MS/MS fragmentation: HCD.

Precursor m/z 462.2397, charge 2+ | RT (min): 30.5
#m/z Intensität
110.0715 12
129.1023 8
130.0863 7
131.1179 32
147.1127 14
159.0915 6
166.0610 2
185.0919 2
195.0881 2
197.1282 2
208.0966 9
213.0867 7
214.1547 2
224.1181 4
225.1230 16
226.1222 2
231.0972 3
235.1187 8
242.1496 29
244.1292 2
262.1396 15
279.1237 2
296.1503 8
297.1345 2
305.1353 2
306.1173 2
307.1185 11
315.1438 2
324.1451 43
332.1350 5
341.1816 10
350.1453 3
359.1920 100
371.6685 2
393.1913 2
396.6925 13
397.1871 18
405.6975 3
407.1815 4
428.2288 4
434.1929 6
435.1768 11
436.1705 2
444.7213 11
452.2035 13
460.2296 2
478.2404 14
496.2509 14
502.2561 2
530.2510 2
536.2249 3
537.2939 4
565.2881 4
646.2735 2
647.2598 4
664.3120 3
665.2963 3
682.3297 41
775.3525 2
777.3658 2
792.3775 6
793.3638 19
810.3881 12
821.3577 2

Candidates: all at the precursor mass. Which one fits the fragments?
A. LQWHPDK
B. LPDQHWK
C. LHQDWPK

Candidate A. Match counts for b and y ions: 11 for A, 5 for B and 4 for C.

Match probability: 0.99
Explained peaks: imm(H) 110.0715, y1-H2O 129.1023, y1-NH3 130.0863, y1 147.1127, imm(W) 159.0915, int PD-CO 185.0919, int PD 213.0867, a2 214.1547, b2-NH3 225.1230, int HP 235.1187, b2 242.1496, y2-H2O 244.1292, y2 262.1396, int WH-CO 296.1503, int QW 315.1438, int WH 324.1451, y3-H2O 341.1816, int HPD 350.1453, y3 359.1920, y6-H2O²⁺ 396.6925, y6-NH3²⁺ 397.1871, y6²⁺ 405.6975, b3 428.2288, int QWH 452.2035, y4-H2O 478.2404, y4 496.2509, int WHPD 536.2249, a4 537.2939, b4 565.2881, y5 682.3297, b6 777.3658, y6-H2O 792.3775, y6-NH3 793.3638, y6 810.3881